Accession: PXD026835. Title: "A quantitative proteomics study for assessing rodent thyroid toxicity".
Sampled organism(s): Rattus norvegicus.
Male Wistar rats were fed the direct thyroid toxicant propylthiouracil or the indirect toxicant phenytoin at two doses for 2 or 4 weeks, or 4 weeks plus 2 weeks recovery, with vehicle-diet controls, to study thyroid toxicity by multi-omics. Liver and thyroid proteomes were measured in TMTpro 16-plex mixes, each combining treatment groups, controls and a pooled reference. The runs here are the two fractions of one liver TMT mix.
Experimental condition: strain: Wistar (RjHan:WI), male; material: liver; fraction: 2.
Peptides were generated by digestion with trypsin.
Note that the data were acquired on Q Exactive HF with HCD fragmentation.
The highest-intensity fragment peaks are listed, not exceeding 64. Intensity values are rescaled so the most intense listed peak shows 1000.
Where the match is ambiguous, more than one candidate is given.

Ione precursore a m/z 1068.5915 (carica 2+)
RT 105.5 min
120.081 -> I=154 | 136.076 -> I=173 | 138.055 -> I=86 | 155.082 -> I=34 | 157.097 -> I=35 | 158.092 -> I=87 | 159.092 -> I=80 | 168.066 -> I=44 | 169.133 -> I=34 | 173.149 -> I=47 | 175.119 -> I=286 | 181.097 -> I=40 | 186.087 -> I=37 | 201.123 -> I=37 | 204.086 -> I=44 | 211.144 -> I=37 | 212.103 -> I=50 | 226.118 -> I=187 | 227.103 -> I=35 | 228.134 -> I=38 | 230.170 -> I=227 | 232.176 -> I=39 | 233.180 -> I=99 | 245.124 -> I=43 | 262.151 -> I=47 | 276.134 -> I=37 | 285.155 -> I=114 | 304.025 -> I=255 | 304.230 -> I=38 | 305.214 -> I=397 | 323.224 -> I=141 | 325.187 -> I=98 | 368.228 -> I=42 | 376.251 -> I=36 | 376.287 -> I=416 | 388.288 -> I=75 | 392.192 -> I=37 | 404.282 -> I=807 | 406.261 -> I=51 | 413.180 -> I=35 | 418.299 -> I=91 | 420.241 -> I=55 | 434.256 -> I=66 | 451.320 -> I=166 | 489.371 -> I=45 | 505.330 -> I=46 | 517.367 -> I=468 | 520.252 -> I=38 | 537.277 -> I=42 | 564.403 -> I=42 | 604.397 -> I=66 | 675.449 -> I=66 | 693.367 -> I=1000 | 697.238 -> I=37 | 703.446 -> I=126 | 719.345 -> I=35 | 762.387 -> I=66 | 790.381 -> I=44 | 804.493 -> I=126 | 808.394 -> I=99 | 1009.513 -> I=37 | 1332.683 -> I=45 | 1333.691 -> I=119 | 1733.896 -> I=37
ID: [TMTpro]-VLWTPQVLSN[Deamidated]GVQFSR
How sure: almost certain, 99%
Theoretical neutral mass: 2135.1700 Da
From protein: Galactose mutarotase (Galm, Q66HG4)
Organism: Rattus norvegicus
Order taken from the database: P5-S9, G11-V12, Q13-F14
Ion assignments: 120.081 (F immonium), 157.097 (GV internal), 158.092 (y1-NH3), 159.092 (W immonium), 175.119 (y1), 201.123 (LS internal), 226.118 (PQ internal), 228.134 (QV internal), 245.124 (y2-NH3), 262.151 (y2), 276.134 (QF internal), 285.155 (GVQ internal), 305.214 (whole tag), 325.187 (PQV internal), 376.287 (a1), 392.192 (y3-NH3), 404.282 (b1), 489.371 (a2), 517.367 (b2), 520.252 (y4-NH3), 537.277 (y4), 675.449 (a3), 693.367 (y6), 703.446 (b3), 790.381 (y7-H2O), 804.493 (b4), 808.394 (y7), 1332.683 (y12)